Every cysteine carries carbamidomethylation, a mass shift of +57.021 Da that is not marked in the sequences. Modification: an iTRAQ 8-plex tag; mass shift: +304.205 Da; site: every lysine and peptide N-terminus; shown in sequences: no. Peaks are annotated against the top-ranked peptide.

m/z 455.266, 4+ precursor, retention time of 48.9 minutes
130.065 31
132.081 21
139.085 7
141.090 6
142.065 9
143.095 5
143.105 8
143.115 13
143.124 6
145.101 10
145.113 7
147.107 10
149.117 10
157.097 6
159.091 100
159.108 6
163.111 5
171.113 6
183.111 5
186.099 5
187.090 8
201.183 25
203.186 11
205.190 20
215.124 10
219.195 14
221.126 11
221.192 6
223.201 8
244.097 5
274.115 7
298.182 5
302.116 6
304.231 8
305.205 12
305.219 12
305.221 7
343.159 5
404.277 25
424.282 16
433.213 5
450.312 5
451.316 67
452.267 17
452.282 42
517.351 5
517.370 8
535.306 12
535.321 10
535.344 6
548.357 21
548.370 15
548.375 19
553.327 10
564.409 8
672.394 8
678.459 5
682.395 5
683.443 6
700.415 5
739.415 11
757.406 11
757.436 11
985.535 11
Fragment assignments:
451.316 → y1 +K
548.370 → y2 +P
452.282 → b1 +F
553.327 → b2 +T
757.406 → b4 +FG
985.535 → b6 +LD
535.321 → b2-H2O
682.395 → b3-H2O
739.415 → b4-H2O
424.282 → a1
672.394 → a3
159.091 → immonium W
Rank 1: FTFGLDWVPK
Estimated confidence: 99%
Competing matches: none close
Modifications: only the fixed ones | Formula: C75[13C]14H132N18[15N]2O20 | Calculated mass: 1817.0337 Da | Matched intensity: 37% | Cleavages seen: 6 of 9 | Measured neutral mass: 1817.035 Da | Order taken from the database: F3-G4, L5-D6, W7-V8

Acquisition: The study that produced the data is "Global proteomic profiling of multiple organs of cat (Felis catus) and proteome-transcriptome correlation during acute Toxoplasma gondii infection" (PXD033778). Source organism: Felis catus. Sample conditions: time: 7 days post-infection. Protein digestion was performed with trypsin. Measured on TripleTOF 5600.